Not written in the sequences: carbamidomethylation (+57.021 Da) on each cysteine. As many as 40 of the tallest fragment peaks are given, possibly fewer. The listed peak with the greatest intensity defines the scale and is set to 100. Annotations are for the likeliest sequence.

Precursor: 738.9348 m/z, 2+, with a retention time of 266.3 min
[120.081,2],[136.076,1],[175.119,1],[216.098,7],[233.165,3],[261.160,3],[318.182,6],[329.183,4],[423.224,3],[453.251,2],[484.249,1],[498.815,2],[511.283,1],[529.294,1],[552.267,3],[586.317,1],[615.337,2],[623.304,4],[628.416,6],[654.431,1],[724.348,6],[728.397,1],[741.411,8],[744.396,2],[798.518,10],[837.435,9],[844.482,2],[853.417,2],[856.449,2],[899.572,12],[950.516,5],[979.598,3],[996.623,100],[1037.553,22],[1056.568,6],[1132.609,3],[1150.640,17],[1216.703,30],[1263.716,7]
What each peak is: 996.62 y10, 1216.70 y12, 899.57 y9, 798.52 y8, 318.18 b3, 628.42 y6, 233.17 a2, 261.16 b2, 979.60 y10-NH3, 498.82 y10++, 120.08 imm(F), 136.08 imm(Y), 175.12 y1
Potential peptides:
- IFGYPTGLGALLVR [confident]
Calculated mass: 1475.8500 Da
Precursor error: +3.4 ppm
Explained intensity: 59%
Neutral mass: 1475.855 Da
Further peaks fit a co-eluting peptide: SQIISLLTAEFEK [z=2] - 216.10 b2, 329.18 b3, 423.22 y3, 552.27 y4, 623.30 y5, 724.35 y6, 837.44 y7, 950.52 y8, 1037.55 y9, 1150.64 y10, 1263.72 y11

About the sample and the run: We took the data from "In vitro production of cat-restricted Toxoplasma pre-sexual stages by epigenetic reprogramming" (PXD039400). Species in the dataset: Homo sapiens and Toxoplasma gondii RH. Experimental condition: strain: RH AP2XII-1 mAID / AP2XI-2 mAID; material: infected human foreskin fibroblast cells; genotype: AP2XII-1 and AP2XI-2 conditional double knockdown (auxin-inducible degron); treatment: indole-3-acetic acid (AP2 depletion); time: 48 h; medium: DMEM with 10% fetal bovine serum. Peptides were produced with trypsin as the protease. Instrument of acquisition: Q Exactive HF.